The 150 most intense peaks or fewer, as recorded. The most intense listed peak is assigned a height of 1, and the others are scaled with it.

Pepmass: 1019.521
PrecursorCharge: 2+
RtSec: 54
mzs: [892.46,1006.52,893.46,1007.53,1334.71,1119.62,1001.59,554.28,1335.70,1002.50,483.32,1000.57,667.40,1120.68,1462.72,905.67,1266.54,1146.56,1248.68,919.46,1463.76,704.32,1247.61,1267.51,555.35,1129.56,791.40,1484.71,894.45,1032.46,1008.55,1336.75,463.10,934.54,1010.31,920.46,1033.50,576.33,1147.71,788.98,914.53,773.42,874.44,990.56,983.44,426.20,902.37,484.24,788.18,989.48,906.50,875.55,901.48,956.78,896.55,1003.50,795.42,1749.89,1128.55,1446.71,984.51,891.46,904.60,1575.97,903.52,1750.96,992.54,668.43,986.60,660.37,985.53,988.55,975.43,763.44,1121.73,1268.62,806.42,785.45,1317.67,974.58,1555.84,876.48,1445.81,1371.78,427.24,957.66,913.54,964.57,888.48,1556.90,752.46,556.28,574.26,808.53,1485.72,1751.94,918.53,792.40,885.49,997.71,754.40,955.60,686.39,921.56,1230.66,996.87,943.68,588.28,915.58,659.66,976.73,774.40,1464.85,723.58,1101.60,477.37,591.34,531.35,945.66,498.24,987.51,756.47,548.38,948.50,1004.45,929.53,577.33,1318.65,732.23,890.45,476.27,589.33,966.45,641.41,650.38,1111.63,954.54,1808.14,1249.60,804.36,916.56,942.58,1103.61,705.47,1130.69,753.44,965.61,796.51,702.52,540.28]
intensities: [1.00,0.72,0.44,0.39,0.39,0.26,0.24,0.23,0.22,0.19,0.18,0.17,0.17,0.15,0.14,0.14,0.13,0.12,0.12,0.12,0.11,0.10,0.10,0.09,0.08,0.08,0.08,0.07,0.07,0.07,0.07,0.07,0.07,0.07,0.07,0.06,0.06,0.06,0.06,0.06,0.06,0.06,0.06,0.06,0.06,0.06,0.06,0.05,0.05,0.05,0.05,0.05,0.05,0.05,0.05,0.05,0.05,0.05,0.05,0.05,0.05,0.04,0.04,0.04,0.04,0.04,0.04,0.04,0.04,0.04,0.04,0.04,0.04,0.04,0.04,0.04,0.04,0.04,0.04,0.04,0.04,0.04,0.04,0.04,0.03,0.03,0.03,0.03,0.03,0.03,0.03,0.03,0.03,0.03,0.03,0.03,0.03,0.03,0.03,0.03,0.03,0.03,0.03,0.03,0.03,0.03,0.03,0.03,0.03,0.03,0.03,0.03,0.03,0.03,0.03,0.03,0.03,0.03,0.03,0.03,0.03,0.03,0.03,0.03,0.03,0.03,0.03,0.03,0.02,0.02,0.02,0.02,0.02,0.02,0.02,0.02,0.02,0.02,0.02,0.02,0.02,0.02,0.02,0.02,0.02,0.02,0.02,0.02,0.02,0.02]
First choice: VEYALQSQINPQLAGHGGR
Certainty: 0.99
Mods: none | Molecular formula: C88H140N28O28 | Share of listed intensity explained: 61% | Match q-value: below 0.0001 | Neutral mass: 2037.027 Da
Annotated peaks: y4+ 426.20 | y5+ 483.32 | y6+ 554.28 | y7+ 667.40 | y8+ 795.42 | y9+ 892.46 | y10+ 1006.52 | y11+ 1119.62 | y12+ 1247.61 | y13+ 1334.71 | y14+ 1462.72 | y17++ 905.67 | b5+ 576.33 | b6+ 704.32 | b7+ 791.40 | b8+ 919.46 | b9+ 1032.46 | b10+ 1146.56 | b12+ 1371.78 | b13+ 1484.71 | b14+ 1555.84 | b16+ 1749.89 | y7-NH3+ 650.38 | y10-NH3+ 989.48 | y12-NH3+ 1230.66 | y13-NH3+ 1317.67 | b6-H2O+ 686.39 | b7-H2O+ 773.42 | b8-H2O+ 901.48 | b8-NH3+ 902.37 | b10-H2O+ 1128.55 | b10-NH3+ 1129.56 | a5+ 548.38 | a7+ 763.44 | a8+ 891.46 | y5+ M+1 484.24 | y6+ M+1 555.35 | b5+ M+1 577.33 | y7+ M+1 668.43 | b6+ M+1 705.47 | b7+ M+1 792.40 | y8+ M+1 796.51 | y9+ M+1 893.46 | b8+ M+1 920.46 | y10+ M+1 1007.53 | y11+ M+1 1120.68 | b10-NH3+ M+1 1130.69 | b10+ M+1 1147.71 | y13-NH3+ M+1 1318.65 | y13+ M+1 1335.70 | y14+ M+1 1463.76 | b13+ M+1 1485.72 | b14+ M+1 1556.90 | b16+ M+1 1750.96

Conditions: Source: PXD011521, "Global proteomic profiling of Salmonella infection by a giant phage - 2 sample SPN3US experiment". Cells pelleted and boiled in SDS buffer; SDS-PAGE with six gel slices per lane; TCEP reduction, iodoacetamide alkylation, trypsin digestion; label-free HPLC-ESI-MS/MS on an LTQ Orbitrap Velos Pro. Protease for the digest: trypsin. Tandem mass spectra were obtained on LTQ Orbitrap Velos. Fragment masses are of low resolution, good to about 0.5 m/z.